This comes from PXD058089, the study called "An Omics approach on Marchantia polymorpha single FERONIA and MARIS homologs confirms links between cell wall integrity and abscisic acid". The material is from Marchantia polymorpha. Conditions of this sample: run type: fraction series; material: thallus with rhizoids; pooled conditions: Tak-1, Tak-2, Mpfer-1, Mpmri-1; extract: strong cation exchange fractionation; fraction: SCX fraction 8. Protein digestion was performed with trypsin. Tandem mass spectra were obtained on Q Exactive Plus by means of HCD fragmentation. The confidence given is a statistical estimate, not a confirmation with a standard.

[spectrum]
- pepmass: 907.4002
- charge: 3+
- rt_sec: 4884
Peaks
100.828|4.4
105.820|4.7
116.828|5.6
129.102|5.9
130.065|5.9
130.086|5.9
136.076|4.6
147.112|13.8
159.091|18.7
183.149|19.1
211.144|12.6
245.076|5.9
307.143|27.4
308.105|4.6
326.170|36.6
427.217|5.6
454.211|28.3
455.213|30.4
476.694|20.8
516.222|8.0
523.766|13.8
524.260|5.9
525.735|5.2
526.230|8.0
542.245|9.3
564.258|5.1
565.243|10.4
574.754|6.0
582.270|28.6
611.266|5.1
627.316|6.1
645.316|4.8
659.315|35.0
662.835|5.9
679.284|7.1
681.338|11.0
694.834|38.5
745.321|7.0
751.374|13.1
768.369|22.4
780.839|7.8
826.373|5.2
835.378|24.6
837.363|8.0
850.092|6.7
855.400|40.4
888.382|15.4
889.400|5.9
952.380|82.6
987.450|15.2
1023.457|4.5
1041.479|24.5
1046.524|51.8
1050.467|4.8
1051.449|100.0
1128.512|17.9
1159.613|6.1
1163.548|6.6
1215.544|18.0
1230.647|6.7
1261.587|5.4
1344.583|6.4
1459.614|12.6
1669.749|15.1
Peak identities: y1 +K (147.112), y2 +C[+57.0215] (307.143), y3 +F (454.211), y4 +Q (582.270), y5 +V (681.338), y6 +S (768.369), y7 +S (855.400), y8 +W (1041.479), y9 +S (1128.512), y10 +S (1215.544), y11 +E (1344.583), y12 +D (1459.614), y14 +PL (1669.749), y14^2 (835.378), b4 (516.222), b5 +Y (679.284), b8 +SAD (952.380), b8^2 (476.694), b9 +V (1051.449), b9^2 (526.230), b10^2 +P (574.754), b11 +L (1261.587), y1-18 (129.102), y1-17 (130.086), y4-18 (564.258), y4-17 (565.243), y14-18^2 (826.373), b8-64 (888.382), b9-64 (987.450), a9 (1023.457), int(PL-28) (183.149), int(PL) (211.144), int(DE) (245.076), int(FC[+57.0215]) (308.105), int(PLD) (326.170), int(PLDE) (455.213), int(PLDES) (542.245), imm Y (136.076), imm W (159.091)
Assignment: M[+15.9949]RPDYSADVPLDESSWSSVQFC[+57.0215]K 99%
Mods: oxidation on M1 and carbamidomethylation on C22 | Chemical formula: C117H174N30O41S2 | Calculated monoisotopic mass: 2719.1894 Da | Matched intensity: 73% | Backbone bonds with an ion: 17 of 22 | From protein: NAD-dependent epimerase/dehydratase domain-containing protein (AXG93_815s1630, A0A176W0A0) | Location: 139-161 | Species: Marchantia polymorpha | Neutral mass: 2719.179 Da | Residues the ladder does not order: M1-D4, S6-D8